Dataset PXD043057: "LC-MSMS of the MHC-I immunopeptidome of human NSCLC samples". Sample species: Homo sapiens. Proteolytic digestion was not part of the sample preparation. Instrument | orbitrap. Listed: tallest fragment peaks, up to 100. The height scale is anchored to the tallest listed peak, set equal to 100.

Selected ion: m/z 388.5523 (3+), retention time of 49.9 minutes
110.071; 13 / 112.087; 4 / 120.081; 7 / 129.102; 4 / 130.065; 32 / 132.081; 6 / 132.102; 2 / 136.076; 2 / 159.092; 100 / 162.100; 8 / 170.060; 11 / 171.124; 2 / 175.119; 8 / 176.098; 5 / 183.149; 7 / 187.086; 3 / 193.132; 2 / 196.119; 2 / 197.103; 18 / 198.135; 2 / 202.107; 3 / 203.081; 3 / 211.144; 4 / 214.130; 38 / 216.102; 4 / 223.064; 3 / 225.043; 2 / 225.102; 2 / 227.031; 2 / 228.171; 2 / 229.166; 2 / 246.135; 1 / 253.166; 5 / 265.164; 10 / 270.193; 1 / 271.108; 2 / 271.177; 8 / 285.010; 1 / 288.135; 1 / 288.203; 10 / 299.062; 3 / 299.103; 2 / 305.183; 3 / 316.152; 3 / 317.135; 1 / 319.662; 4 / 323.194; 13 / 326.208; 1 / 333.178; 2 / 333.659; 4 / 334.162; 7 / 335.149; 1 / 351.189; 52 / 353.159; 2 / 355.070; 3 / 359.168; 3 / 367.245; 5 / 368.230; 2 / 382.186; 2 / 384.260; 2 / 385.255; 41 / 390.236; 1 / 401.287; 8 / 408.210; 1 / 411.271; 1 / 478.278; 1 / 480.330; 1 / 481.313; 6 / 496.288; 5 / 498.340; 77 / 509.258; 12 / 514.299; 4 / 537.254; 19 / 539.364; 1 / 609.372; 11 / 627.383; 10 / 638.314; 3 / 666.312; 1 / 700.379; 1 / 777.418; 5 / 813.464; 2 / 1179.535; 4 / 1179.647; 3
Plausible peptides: {"GRHWEPLRL": "high, 99%"}
Molecular formula: C53H82N18O12; Calculated mass: 1162.6360 Da; Share of listed intensity explained: 63%; From protein: E3 ubiquitin-protein ligase TRIM4 (TRIM4, Q9C037); Location: 88-96; Order not fixed by the main ion series: G1-R2
Peak identities: imm. H at 110.071, imm. R-NH3 at 112.087, y1 at 132.102, imm. W at 159.092, b3^2 at 176.098, internal-PL-CO at 183.149, b2-H2O at 196.119, b2-NH3 at 197.103, internal-PL at 211.144, b2 at 214.130, y2-H2O at 270.193, y2-NH3 at 271.177, y2 at 288.203, a3 at 323.194, b3-H2O at 333.178, b5^2 at 333.659, b3-NH3 at 334.162, b3 at 351.189, internal-PLR at 367.245, b6^2 at 382.186, y3-NH3 at 384.260, y3 at 401.287, y4-H2O at 480.330, y4-NH3 at 481.313, internal-EPLR at 496.288, y4 at 498.340, y5-H2O at 609.372, y5 at 627.383, a5 at 638.314, b5 at 666.312, y6 at 813.464